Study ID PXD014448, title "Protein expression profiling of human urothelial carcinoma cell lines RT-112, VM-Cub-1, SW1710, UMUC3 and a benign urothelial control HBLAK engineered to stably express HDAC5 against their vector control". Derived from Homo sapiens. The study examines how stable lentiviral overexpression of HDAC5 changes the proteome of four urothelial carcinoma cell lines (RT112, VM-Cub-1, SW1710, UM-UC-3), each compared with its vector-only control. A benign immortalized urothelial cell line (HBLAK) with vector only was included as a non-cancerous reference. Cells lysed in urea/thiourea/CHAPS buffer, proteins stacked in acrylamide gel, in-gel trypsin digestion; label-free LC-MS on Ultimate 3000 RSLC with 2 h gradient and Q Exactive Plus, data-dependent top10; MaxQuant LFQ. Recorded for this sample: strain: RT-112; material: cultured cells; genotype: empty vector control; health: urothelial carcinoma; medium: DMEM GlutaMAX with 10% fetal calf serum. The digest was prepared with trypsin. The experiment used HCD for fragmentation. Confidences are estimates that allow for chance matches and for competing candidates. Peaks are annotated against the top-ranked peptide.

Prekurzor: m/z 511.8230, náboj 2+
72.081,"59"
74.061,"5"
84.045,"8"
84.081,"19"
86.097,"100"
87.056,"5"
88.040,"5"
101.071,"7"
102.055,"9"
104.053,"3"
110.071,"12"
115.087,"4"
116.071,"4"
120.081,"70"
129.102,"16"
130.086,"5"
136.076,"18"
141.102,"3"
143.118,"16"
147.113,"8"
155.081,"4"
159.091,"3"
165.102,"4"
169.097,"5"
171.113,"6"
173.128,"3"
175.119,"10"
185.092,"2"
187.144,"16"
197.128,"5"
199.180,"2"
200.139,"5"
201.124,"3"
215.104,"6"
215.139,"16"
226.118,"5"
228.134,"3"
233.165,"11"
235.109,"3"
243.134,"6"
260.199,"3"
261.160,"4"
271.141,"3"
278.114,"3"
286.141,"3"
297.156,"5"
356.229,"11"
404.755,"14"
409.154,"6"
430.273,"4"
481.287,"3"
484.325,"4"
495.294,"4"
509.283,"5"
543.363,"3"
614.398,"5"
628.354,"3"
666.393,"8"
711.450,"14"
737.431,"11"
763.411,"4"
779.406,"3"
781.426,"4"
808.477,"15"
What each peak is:
* 175.119 = y1 +R
* 430.273 = y4 +AAL
* 543.363 = y5 +L
* 614.398 = y6 +A
* 711.450 = y7 +P
* 356.229 = y7^2+
* 404.755 = y8^2+ +P
* 215.139 = b2 +TL
* 197.128 = b2-H2O
* 74.061 = a1
* 187.144 = a2
* 86.097 = Imm-L/I
Sequence: TLPPALAALR (confidence 99%)
Modifications: none
Chemical formula: C47H83N13O12
Matched intensity: 32%
Backbone bonds with an ion: 6 of 9
From protein: Geranylgeranyl transferase type-2 subunit alpha (RABGGTA, Q92696)
Organism: Homo sapiens
Stretches of unproven order: T1-L2, A7-L9